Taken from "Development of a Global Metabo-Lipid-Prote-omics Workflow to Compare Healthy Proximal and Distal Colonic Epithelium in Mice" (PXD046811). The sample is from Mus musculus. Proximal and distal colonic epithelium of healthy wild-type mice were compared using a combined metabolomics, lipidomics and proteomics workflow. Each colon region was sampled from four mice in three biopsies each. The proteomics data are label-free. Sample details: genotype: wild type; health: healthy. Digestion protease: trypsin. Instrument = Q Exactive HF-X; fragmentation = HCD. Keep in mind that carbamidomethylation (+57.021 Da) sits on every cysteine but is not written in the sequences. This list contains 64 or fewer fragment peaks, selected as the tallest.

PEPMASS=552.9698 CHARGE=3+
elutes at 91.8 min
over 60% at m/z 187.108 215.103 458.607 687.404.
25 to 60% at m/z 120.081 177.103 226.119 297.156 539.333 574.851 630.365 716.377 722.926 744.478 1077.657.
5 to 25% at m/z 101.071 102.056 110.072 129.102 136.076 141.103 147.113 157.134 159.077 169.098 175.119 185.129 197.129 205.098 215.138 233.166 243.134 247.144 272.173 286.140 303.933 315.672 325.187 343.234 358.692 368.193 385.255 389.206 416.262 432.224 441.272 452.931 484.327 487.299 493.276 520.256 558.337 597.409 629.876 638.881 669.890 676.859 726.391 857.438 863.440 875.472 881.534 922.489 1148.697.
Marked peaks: y_1 +R at 175.12, y_3 +LQ at 416.26, y_4 +A at 487.30, y_5 +A at 558.34, b_8 at 857.44, a_2 at 159.08, imm Q at 101.07, imm E at 102.06
Rank 1: DAQTKLAELEAALQR (strong)
Mods: none | Elemental formula: C70H121N21O25 | Cleavages seen: 5 of 14 | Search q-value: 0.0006 | Source protein: Keratin, type II cytoskeletal 8 (Krt8, P11679) | Species: Mus musculus | Observed mass: 1655.888 Da
Probably co-isolated: DVAPQAPVHFLVIPR (3+), giving b_2 at 215.10, y_2 at 272.17, b_3 at 286.14, y_3 at 385.26, y_4 at 484.33, y_5 at 597.41, y_6 at 744.48, y_7 at 881.53, y_9 at 1077.66, y_10 at 1148.70